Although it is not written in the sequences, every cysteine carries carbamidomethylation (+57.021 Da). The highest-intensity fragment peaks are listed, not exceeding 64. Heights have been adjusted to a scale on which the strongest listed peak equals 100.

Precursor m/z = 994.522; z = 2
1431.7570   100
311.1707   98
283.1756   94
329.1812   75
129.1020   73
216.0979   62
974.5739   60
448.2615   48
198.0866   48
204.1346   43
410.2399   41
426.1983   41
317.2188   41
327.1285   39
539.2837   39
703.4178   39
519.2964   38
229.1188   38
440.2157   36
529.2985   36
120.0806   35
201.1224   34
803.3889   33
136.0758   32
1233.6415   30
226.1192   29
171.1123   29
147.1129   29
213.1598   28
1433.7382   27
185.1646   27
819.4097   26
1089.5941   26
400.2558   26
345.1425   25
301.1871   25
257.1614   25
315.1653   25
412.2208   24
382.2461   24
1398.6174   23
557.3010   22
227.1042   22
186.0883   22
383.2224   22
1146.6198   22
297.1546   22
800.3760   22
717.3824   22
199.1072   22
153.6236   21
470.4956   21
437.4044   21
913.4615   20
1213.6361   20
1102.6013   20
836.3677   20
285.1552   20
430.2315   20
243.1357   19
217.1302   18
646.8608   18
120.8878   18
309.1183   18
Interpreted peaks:
y1-H2O+ 129.1020
y1+ 147.1129
int(GI) 171.1123
int(IV-CO) 185.1646
b3-H2O+ 198.0866
int(PT) 199.1072
int(VE-CO) 201.1224
y2+ 204.1346
int(IV) 213.1598
b3+ 216.0979
int(EP) 227.1042
int(VE) 229.1188
a4+ 301.1871
b4-H2O+ 311.1707
y3+ 317.2188
b4+ 329.1812
b5-H2O+ 410.2399
y4+ 448.2615
y5+ 519.2964
b6-H2O+ 539.2837
y7+ 703.4178
y10+ 974.5739
y11+ 1089.5941
y12+ 1146.6198
y13+ 1233.6415
y15+ 1431.7570
Possible peptides:
1. GGTIVEPTSGN(+0.98)TGIALAMIGK (confidence 99%)
Chemical formula: C85H146N22O30S | Calculated mass: 1987.0296 Da | Matched intensity: 53% | Bonds covered: 13 of 20 | Observed mass: 1987.029 Da | Stretches of unproven order: G1-T3, V5-E6, P7-T8, T12-I14, A15-L16

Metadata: Experimental condition: organism: Clostridium kluyveri-dominated enrichment culture; material: cell pellet; medium: mineral medium. Cleaved with trypsin. Data were collected with HCD fragmentation on Q Exactive.